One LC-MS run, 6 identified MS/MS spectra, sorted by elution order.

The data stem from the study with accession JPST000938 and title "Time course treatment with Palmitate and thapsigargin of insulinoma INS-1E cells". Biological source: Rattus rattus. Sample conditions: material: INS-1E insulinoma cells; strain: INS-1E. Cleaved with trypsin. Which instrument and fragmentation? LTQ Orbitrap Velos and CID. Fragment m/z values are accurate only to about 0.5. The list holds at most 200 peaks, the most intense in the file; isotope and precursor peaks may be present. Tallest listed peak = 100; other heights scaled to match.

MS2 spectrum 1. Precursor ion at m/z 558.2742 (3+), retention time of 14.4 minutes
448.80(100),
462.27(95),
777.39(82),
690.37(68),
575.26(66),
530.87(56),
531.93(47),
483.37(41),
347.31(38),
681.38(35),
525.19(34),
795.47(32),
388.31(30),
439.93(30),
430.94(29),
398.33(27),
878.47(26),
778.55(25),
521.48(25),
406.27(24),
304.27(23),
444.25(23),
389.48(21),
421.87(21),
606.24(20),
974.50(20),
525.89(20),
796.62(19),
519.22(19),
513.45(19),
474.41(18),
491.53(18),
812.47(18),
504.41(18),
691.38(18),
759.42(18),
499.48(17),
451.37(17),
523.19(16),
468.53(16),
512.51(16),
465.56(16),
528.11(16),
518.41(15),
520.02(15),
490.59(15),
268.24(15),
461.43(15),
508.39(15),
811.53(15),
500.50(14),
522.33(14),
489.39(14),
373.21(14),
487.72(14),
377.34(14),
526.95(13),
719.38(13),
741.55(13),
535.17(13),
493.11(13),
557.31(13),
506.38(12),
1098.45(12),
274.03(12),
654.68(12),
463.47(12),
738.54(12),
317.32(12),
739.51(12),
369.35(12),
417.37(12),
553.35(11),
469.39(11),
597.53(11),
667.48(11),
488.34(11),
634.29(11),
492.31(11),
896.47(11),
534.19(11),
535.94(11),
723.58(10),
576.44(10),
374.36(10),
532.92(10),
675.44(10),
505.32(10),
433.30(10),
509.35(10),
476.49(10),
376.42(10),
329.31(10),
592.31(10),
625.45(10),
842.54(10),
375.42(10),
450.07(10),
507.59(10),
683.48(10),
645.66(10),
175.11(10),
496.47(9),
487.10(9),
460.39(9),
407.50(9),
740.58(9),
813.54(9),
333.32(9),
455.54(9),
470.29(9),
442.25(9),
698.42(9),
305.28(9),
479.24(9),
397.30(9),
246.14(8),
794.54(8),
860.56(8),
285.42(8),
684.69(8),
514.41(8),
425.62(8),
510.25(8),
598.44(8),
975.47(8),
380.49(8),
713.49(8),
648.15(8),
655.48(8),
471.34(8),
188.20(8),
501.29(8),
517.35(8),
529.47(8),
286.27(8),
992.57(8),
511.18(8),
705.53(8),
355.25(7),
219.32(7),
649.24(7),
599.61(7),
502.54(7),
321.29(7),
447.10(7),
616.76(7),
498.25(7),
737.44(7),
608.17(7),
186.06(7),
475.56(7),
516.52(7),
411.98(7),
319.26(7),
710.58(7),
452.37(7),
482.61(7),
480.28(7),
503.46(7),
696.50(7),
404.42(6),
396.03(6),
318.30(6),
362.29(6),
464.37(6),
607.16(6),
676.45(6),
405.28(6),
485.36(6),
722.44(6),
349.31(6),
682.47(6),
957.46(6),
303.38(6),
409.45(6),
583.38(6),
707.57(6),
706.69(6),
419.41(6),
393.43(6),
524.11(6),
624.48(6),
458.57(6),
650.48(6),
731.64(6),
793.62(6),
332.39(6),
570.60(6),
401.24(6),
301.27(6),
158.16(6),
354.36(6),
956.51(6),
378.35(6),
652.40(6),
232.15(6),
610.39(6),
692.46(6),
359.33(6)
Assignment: (+304.21)-TM(+15.99)QNTSDLDTAR
Chance of being right: 99%
Observed mass: 1671.801 Da
Fragment assignments: 158.16 y1-NH3+; 175.11 y1+; 246.14 y2+; 347.31 y3+; 406.27 b1+; 439.93 y8++; 444.25 y4-H2O+; 448.80 b5++; 462.27 y4+; 483.37 b6-H2O++; 525.19 a2+; 553.35 b2+; 575.26 y5+; 576.44 y5+ iso1; 634.29 y11++; 681.38 b3+; 682.47 b3+ iso1; 690.37 y6+; 691.38 y6+ iso1; 777.39 y7+; 778.55 y7+ iso1; 795.47 b4+; 796.62 b4+ iso1; 878.47 y8+ or b5-H2O+; 896.47 b5+; 992.57 y9+; 1098.45 b7+

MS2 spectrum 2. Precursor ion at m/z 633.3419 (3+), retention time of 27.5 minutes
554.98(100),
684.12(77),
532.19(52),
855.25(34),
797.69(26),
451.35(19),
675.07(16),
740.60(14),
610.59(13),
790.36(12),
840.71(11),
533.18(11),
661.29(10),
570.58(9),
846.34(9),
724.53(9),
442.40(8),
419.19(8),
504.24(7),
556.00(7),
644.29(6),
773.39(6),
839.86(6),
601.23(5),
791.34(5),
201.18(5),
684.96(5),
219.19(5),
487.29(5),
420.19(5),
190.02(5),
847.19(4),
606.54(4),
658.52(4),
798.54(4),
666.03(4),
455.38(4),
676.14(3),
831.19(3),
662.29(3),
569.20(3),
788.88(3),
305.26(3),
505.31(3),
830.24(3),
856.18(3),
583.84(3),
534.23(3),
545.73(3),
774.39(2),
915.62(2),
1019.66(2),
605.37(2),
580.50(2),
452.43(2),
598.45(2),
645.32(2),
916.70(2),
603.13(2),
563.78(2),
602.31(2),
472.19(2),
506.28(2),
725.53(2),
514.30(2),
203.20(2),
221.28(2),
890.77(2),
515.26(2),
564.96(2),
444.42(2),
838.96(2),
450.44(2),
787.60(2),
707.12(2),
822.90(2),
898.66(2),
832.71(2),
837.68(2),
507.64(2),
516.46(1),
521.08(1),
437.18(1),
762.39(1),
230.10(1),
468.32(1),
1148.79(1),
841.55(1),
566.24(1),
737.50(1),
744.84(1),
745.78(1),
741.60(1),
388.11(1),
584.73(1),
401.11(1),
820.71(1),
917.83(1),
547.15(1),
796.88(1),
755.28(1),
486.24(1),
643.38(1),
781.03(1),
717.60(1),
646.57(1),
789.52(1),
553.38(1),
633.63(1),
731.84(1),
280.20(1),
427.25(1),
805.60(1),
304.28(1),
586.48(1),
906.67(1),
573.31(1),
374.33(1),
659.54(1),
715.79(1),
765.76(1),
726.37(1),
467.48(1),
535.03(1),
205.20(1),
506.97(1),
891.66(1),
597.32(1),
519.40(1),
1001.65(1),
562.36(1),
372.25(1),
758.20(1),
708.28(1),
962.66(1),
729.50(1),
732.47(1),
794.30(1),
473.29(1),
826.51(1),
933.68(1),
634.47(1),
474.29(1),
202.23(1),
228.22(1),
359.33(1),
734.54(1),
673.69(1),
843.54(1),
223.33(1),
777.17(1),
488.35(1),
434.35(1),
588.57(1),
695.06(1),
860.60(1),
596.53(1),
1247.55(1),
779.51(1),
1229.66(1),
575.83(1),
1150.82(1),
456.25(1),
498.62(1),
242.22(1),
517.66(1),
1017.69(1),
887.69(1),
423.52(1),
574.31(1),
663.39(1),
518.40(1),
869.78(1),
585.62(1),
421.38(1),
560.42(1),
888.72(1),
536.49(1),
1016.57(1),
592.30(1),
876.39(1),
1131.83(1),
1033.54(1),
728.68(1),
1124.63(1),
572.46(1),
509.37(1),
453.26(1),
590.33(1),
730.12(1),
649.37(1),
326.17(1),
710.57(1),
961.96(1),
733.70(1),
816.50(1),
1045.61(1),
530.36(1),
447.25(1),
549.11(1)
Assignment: (+42.01)-M(+15.99)DNIEEPQK(+304.21)K(+304.21)
Chance of being right: 99%
Observed mass: 1897.004 Da
Fragment assignments: 190.02 b1+; 305.26 b2+; 419.19 b3+; 442.40 y2++; 451.35 y1+; 452.43 y1+ iso1; 504.24 a4+; 514.30 b4-H2O+; 532.19 b4+; 533.18 b4+ iso1; 554.98 y4++; 570.58 y9+++; 610.59 y5-H2O++; 644.29 b5-NH3+; 645.32 b5-NH3+ iso1; 661.29 b5+; 662.29 b5+ iso1; 675.07 y6-H2O++; 684.12 y6++; 724.53 b9++; 740.60 y7++; 790.36 b6+; 791.34 b6+ iso1; 797.69 y8++; 846.34 y9-H2O++ or y9-NH3++; 855.25 y9++

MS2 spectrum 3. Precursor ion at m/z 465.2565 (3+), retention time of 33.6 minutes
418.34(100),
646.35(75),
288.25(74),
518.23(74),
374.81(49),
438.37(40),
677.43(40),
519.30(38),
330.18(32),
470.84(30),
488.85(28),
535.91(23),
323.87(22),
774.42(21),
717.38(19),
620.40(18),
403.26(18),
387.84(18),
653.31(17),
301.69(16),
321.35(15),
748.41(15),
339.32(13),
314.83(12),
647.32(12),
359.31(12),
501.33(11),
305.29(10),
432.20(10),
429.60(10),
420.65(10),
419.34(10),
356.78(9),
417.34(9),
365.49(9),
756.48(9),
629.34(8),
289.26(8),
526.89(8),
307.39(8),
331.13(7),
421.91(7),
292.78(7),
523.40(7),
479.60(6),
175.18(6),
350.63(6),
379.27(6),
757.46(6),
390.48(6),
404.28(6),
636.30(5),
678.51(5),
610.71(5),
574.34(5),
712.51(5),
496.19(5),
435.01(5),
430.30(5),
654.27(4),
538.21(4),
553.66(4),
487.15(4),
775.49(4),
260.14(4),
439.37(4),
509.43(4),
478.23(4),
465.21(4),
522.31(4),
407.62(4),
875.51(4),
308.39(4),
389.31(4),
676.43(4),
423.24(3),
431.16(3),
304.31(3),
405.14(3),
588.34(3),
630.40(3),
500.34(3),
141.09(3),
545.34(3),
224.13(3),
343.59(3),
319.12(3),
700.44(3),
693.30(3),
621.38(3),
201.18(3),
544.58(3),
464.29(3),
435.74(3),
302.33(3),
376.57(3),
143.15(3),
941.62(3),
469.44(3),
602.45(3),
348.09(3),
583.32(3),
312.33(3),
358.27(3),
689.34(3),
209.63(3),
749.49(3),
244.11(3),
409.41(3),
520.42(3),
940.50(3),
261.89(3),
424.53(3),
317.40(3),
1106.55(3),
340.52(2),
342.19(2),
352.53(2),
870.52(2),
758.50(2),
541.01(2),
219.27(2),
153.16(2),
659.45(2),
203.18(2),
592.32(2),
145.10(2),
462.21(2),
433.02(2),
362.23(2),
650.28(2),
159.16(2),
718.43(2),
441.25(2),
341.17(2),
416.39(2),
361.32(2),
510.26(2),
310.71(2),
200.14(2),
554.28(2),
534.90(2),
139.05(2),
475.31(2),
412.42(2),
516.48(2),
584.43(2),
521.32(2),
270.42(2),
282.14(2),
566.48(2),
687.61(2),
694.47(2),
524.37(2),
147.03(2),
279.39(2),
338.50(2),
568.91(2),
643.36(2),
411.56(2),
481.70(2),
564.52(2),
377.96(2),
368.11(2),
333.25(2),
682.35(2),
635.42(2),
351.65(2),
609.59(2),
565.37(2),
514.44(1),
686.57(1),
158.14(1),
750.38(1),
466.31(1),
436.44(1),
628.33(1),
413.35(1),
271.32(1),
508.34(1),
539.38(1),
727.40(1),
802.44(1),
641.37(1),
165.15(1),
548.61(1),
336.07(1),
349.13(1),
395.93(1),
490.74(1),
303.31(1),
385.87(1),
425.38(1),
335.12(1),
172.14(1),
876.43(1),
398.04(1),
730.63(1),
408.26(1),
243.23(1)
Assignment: (+304.21)-ITTGAQDDLR
Chance of being right: 99%
Observed mass: 1392.748 Da
Fragment assignments: 175.18 y1+; 288.25 y2+; 314.83 y5-H2O++; 323.87 y5++; 339.32 b4++; 359.31 y6++; 374.81 b5++; 387.84 y7++; 403.26 y3+; 404.28 y3+ iso1; 418.34 b1+; 419.34 b1+ iso1; 438.37 y8++; 488.85 y9++; 501.33 b2-H2O+ or y4-NH3+; 518.23 y4+; 602.45 b3-H2O+; 620.40 b3+; 621.38 b3+ iso1; 629.34 y5-NH3+; 630.40 y5-NH3+ iso1; 646.35 y5+; 647.32 y5+ iso1; 659.45 b4-H2O+; 677.43 b4+; 678.51 b4+ iso1; 717.38 y6+; 718.43 y6+ iso1; 748.41 b5+; 749.49 b5+ iso1; 774.42 y7+; 775.49 y7+ iso1; 875.51 y8+; 876.43 y8+ iso1; 1106.55 b8+

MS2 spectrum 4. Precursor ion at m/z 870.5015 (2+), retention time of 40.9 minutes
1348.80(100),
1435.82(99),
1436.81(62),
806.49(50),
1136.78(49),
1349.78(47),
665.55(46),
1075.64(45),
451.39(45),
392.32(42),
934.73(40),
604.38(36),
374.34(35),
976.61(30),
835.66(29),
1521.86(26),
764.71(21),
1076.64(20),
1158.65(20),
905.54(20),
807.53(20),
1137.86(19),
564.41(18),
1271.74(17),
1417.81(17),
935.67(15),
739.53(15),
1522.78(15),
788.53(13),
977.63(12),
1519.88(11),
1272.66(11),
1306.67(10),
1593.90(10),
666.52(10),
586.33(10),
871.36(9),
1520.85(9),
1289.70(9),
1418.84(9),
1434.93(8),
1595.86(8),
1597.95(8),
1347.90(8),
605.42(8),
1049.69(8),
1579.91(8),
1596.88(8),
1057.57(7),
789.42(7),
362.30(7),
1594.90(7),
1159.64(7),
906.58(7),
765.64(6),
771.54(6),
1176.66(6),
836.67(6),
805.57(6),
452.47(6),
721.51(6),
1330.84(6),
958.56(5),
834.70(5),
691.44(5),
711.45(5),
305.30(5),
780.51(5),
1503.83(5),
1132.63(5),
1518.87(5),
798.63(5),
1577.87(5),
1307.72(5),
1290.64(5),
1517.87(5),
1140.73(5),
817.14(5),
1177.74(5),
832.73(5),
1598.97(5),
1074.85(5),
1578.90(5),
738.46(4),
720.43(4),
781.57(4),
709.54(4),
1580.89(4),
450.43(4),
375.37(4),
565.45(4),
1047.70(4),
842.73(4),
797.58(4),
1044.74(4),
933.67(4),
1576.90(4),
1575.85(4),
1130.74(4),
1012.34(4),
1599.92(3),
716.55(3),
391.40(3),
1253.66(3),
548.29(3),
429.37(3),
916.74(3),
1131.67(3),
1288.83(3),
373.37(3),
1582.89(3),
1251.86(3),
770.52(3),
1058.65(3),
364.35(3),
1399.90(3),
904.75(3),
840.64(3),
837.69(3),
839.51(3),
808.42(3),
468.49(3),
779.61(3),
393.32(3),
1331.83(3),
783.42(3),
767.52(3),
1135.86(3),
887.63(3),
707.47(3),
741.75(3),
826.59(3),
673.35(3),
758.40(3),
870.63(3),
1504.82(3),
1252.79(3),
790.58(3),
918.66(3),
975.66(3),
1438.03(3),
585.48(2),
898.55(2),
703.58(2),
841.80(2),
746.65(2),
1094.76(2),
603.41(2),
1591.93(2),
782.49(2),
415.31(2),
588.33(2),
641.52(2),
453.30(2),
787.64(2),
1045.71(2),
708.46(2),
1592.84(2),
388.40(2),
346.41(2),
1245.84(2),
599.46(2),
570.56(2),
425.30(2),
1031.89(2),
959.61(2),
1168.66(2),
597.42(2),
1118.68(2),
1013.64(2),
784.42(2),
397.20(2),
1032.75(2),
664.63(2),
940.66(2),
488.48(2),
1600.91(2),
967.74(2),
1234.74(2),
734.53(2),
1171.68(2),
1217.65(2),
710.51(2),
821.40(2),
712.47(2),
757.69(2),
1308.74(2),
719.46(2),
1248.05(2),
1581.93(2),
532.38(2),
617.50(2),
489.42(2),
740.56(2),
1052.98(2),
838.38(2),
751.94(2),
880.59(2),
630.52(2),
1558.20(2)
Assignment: (+304.21)-SPDSDVAVTLK(+304.21)
Chance of being right: 99%
Observed mass: 1738.988 Da
Fragment assignments: 364.35 a1+; 392.32 b1+; 393.32 b1+ iso1; 451.39 y1+; 452.47 y1+ iso1; 564.41 y2+; 565.45 y2+ iso1; 586.33 b3-H2O+; 604.38 b3+; 605.42 b3+ iso1; 665.55 y3+; 666.52 y3+ iso1; 673.35 b4-H2O+; 691.44 b4+; 764.71 y4+; 765.64 y4+ iso1; 788.53 b5-H2O+; 789.42 b5-H2O+ iso1; 806.49 b5+; 807.53 b5+ iso1; 835.66 y5+; 836.67 y5+ iso1; 905.54 b6+; 906.58 b6+ iso1; 916.74 y6-H2O+; 934.73 y6+; 935.67 y6+ iso1; 958.56 b7-H2O+; 959.61 b7-H2O+ iso1; 976.61 b7+; 977.63 b7+ iso1; 1049.69 y7+; 1075.64 b8+; 1076.64 b8+ iso1; 1136.78 y8+; 1137.86 y8+ iso1; 1158.65 b9-H2O+; 1159.64 b9-H2O+ iso1; 1176.66 b9+; 1177.74 b9+ iso1; 1251.86 y9+; 1252.79 y9+ iso1; 1271.74 b10-H2O+; 1272.66 b10-H2O+ iso1; 1289.70 b10+; 1290.64 b10+ iso1; 1330.84 y10-H2O+; 1348.80 y10+; 1349.78 y10+ iso1

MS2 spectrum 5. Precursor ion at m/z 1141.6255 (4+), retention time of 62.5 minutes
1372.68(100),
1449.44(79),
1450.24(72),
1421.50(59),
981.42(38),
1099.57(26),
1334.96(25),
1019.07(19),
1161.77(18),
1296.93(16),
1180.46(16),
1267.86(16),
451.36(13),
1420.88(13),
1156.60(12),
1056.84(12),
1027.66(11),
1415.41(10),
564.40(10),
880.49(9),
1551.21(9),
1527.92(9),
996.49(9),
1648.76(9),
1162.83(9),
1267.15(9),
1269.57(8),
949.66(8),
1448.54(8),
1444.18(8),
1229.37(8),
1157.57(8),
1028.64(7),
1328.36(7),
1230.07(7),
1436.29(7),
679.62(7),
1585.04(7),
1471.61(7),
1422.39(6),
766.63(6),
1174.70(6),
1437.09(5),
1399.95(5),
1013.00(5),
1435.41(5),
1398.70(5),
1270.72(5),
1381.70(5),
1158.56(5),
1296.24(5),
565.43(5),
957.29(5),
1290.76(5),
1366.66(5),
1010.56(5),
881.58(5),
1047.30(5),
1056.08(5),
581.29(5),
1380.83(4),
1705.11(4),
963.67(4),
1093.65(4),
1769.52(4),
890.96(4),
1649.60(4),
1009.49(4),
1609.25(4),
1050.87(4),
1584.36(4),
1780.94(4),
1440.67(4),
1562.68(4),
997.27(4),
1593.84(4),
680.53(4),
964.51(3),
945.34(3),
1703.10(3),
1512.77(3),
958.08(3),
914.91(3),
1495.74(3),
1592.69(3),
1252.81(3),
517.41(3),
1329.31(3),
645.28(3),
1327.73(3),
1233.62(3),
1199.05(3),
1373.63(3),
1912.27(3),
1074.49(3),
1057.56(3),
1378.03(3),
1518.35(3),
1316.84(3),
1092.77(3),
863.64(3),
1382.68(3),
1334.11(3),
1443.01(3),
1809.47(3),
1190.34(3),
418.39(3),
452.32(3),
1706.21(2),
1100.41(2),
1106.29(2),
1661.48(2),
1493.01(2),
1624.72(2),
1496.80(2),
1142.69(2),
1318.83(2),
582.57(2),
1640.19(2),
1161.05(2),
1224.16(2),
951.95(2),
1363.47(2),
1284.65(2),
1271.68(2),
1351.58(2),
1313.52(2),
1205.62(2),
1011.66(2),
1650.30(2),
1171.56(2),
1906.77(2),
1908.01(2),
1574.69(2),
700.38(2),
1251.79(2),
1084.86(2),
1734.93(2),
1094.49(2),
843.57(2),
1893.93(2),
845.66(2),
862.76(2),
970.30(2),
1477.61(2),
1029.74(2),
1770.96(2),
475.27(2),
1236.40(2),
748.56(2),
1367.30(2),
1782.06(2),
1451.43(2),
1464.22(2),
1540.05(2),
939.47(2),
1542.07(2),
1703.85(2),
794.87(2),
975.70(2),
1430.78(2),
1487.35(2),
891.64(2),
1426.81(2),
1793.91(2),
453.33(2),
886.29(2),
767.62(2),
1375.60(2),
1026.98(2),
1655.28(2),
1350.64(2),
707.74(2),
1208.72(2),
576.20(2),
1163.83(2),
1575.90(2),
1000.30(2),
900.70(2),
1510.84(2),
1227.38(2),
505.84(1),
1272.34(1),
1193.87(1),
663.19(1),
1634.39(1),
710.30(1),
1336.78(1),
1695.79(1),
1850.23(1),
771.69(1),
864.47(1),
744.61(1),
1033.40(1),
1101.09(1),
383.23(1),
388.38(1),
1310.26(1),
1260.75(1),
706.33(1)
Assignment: (+304.21)-IVK(+304.21)PNGEK(+304.21)PDEFESGISQALLELEM(+15.99)NSDLK(+304.21)
Chance of being right: 90%
Observed mass: 4562.473 Da
Fragment assignments: 418.39 b1+; 451.36 y1+; 452.32 y1+ iso1; 517.41 b2+; 564.40 y2+; 565.43 y2+ iso1; 880.49 y5+; 881.58 y5+ iso1; 949.66 b3+; 996.49 b10++; 1010.56 y6-NH3+; 1011.66 y6-NH3+ iso1; 1027.66 y6+; 1156.60 y7+; 1157.57 y7+ iso1; 1267.15 b26+++; 1269.57 y8+; 1381.70 y9-NH3+; 1382.68 y9-NH3+ iso1; 1398.70 y9+

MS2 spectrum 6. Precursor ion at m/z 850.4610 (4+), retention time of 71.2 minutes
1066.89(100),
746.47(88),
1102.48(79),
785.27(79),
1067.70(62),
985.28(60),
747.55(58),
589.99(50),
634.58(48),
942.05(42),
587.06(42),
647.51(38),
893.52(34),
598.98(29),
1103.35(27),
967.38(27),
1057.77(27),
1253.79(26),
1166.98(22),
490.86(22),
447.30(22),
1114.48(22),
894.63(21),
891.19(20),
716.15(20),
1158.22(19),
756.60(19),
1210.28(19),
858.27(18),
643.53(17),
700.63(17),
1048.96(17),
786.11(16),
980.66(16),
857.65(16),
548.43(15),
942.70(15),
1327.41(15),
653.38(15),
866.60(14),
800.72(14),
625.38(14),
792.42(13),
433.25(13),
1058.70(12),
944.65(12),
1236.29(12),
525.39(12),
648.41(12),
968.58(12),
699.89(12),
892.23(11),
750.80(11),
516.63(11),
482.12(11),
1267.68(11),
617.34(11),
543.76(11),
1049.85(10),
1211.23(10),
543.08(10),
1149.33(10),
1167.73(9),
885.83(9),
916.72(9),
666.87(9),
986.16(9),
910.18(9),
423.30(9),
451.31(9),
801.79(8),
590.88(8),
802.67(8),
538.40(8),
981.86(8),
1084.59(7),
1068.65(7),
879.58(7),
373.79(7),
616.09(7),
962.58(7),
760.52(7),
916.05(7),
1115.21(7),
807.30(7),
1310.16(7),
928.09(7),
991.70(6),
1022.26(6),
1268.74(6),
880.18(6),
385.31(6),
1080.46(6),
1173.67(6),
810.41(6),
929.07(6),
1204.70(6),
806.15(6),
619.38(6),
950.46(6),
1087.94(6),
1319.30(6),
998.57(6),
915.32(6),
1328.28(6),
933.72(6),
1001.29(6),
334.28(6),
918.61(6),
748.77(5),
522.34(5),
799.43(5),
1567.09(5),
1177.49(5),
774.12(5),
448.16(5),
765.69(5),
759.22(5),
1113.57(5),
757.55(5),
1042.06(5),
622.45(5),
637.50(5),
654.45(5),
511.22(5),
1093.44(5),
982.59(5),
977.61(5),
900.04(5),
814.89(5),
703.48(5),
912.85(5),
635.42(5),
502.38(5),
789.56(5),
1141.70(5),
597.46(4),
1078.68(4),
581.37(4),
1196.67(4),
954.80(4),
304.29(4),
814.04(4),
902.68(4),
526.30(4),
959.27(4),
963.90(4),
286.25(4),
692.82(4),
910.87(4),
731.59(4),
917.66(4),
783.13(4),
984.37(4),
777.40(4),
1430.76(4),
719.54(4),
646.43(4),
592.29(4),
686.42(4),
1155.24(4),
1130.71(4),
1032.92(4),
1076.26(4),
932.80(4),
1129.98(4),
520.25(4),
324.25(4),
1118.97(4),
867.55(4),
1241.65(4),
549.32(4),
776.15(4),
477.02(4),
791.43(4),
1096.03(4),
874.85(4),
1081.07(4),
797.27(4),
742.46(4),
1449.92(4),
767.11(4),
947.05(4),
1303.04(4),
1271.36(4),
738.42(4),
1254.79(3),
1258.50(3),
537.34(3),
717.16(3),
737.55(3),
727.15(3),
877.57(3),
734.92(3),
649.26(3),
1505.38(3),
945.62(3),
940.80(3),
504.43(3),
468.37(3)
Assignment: (+304.21)-QDVVFSSEAYSTLVGLLLSK(+304.21)DDFTR
Chance of being right: 99%
Observed mass: 3397.815 Da
Fragment assignments: 423.30 y3+; 433.25 b1+; 538.40 y4+; 548.43 b2+; 549.32 b2+ iso1; 587.06 y7++; 634.58 b9++; 643.53 y8++; 647.51 b3+; 648.41 b3+ iso1; 653.38 y5+; 654.45 y5+ iso1; 746.47 b4+; 756.60 y10++; 785.27 y11++; 857.65 b13-H2O++; 866.60 b13++; 891.19 y13++; 893.52 b5+; 894.63 b5+ iso1; 944.65 b15++; 980.66 b6+; 985.28 y15++; 1057.77 b17++ or y16-H2O++; 1066.89 y16++; 1102.48 y17++; 1114.48 b18++; 1166.98 y18++; 1196.67 b8+; 1210.28 y19++; 1253.79 y20++; 1267.68 b9+; 1327.41 y21++; 1430.76 b10+